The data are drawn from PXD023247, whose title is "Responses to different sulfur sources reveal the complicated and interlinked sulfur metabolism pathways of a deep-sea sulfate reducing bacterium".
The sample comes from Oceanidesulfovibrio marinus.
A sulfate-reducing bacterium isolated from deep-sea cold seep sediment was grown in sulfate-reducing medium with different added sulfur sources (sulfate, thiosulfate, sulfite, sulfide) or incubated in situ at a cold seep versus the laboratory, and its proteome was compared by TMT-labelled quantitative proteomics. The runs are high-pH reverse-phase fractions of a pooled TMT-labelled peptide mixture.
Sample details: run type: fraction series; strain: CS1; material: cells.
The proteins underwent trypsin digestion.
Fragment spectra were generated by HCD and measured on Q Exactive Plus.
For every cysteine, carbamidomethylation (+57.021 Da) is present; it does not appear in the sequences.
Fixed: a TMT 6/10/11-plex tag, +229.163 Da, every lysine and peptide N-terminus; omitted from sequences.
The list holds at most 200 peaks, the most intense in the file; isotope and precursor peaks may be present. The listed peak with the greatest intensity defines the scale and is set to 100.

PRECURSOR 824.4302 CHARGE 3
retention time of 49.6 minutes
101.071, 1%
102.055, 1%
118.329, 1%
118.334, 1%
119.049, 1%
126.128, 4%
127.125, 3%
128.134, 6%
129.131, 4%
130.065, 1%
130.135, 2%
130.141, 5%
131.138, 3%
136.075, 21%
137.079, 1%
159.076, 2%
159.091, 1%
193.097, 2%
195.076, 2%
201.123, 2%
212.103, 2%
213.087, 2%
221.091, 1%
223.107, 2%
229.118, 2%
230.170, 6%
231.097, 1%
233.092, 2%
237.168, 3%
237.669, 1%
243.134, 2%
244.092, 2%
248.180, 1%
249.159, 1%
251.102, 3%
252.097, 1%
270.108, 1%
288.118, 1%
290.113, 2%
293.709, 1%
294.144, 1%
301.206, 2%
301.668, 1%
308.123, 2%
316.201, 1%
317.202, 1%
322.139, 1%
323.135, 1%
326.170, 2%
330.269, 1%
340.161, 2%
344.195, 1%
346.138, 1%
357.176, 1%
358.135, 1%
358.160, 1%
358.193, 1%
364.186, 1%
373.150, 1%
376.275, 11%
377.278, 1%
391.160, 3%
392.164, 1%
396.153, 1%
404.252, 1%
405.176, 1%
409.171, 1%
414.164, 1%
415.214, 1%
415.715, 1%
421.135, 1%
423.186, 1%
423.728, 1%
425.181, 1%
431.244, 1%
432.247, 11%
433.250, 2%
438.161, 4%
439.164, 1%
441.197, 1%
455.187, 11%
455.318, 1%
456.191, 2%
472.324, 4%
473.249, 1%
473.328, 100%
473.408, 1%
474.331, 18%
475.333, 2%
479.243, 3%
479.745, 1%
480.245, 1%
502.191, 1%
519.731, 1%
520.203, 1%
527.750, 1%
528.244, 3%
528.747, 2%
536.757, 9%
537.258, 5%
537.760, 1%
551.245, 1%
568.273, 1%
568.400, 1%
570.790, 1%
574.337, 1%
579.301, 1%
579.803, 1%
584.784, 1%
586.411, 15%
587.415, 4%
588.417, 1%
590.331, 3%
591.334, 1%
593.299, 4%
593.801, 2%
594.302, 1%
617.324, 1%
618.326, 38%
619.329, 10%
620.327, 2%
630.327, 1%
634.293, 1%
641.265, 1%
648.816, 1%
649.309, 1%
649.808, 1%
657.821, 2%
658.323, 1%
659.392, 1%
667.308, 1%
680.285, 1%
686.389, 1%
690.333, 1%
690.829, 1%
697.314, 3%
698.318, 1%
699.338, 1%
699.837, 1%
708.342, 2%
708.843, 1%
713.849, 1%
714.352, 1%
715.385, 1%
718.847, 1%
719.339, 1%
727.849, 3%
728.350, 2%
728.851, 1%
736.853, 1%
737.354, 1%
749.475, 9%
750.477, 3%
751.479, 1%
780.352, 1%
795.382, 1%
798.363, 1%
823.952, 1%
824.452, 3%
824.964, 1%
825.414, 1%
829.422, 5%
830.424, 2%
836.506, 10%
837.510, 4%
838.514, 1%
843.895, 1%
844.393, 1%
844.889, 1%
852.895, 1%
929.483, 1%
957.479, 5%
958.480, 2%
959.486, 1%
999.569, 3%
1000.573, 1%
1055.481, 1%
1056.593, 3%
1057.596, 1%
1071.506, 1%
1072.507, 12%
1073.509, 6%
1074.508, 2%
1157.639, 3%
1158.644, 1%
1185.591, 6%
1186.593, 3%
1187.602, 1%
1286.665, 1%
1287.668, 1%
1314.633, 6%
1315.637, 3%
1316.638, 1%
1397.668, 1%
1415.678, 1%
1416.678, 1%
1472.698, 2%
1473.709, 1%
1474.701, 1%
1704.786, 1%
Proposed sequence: AMWPNQDLETGYSYLPK
Probability correct: 0.99
Formula: C108[13C]8H173N23[15N]2O32S; Calculated monoisotopic mass: 2470.2608 Da; Error: +3.2 ppm; Bond coverage: 16 of 16; Protein: Formate dehydrogenase-N subunit alpha (fdnG, A0A6P1ZH23); Residues: 507-523; Order not fixed by the main ion series: none
Peak labels: 101.07 imm(Q); 102.06 imm(E); 126.13 reporter ion; 127.13 reporter ion; 128.13 reporter ion; 129.13 reporter ion; 130.14 reporter ion; 130.14 reporter ion; 131.14 reporter ion; 136.08 imm(Y); 137.08 imm(Y) isotope; 159.08 int TG; 159.09 imm(W); 193.10 int GY-CO; 201.12 int DL-CO; 212.10 int PN; 213.09 int ET-H2O; 221.09 int GY; 223.11 int YS-CO; 229.12 int DL; 230.17 tag ion; 231.10 int ET; 233.09 int YS-H2O; 237.17 y2 2+; 237.67 y2 2+ isotope; 243.13 int LE; 244.09 int QD; 251.10 int YS; 270.11 int ETG-H2O; 288.12 int ETG; 290.11 int GYS-H2O; 293.71 y3 2+; 301.21 b1; 308.12 int GYS; 322.14 int TGY; 340.16 int PNQ; 357.18 int QDL; 358.14 int NQD; 358.16 int DLE; 364.19 int SYL; 376.28 y1; 377.28 y1 isotope; 396.15 int YSY-H2O; 404.25 a2; 409.17 int TGYS; 414.16 int YSY; 432.25 b2; 433.25 b2 isotope; 455.19 int PNQD; 455.32 y2-H2O; 456.19 int PNQD isotope; 473.33 y2; 474.33 y2 isotope; 475.33 y2 2nd isotope; 568.27 int PNQDL; 568.40 y3-H2O; 586.41 y3; 587.42 y3 isotope; 588.42 y3 2nd isotope; 590.33 a3; 591.33 a3 isotope; 618.33 b3; 619.33 b3 isotope; 620.33 b3 2nd isotope; 697.31 int PNQDLE; 698.32 int PNQDLE isotope; 715.39 b4; 749.48 y4; 750.48 y4 isotope; 751.48 y4 2nd isotope; 829.42 b5; 830.42 b5 isotope; 836.51 y5; 837.51 y5 isotope; 838.51 y5 2nd isotope; 929.48 a6; 957.48 b6; 958.48 b6 isotope; 959.49 b6 2nd isotope; 999.57 y6; 1000.57 y6 isotope; 1055.48 b7-NH3; 1056.59 y7; 1057.60 y7 isotope; 1072.51 b7; 1073.51 b7 isotope; 1074.51 b7 2nd isotope; 1157.64 y8; 1158.64 y8 isotope; 1185.59 b8; 1186.59 b8 isotope; 1187.60 b8 2nd isotope; 1314.63 b9; 1315.64 b9 isotope; 1316.64 b9 2nd isotope; 1397.67 b10-H2O; 1415.68 b10; 1416.68 b10 isotope; 1472.70 b11; 1473.71 b11 isotope; 1474.70 b11 2nd isotope; 1704.79 b13-H2O